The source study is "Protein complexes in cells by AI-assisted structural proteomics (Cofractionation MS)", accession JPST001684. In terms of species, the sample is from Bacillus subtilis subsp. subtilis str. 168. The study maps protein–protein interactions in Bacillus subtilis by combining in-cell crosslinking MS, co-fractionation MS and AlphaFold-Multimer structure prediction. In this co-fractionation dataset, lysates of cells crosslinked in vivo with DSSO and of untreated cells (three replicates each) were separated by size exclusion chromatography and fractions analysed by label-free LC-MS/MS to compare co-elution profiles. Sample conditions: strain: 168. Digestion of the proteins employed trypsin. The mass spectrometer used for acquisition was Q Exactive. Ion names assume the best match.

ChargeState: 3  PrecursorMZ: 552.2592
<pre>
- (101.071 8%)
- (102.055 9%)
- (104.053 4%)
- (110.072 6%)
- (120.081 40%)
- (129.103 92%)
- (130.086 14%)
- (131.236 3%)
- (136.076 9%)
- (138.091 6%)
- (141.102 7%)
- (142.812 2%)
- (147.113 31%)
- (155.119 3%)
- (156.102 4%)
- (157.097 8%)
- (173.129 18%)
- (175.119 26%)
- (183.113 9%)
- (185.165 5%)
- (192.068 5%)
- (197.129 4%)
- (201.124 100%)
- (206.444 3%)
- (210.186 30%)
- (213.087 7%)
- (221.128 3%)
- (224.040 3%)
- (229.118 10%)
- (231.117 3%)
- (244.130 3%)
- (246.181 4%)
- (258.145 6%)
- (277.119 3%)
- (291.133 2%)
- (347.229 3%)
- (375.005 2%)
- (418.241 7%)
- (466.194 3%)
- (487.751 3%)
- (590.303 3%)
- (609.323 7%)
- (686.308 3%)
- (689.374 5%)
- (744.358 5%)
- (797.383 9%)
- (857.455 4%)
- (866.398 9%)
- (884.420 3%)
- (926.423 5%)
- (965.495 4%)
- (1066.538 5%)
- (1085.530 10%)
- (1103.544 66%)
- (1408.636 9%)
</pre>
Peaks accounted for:
ion	m/z
y1	147.113
y2	246.181
y3	347.229
y5	609.323
y7	797.383
y8	926.423
b2	229.118
y1-18	129.103
y1-17	130.086
y12-18	1408.636
a2	201.124
Q immonium	101.071
E immonium	102.055
M immonium	104.053
F immonium	120.081
Proposed peptide: DLQEDKEGMFDTVK
Estimated confidence: 0.99
Molecular formula: C70H111N17O27S
Calculated mass: 1653.7556 Da
Mass error: +0.1 ppm
Matched intensity: 53%
Bond coverage: 7 of 13
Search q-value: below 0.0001
Protein match: Argininosuccinate lyase (argH, O34858)
Protein's organism: Bacillus subtilis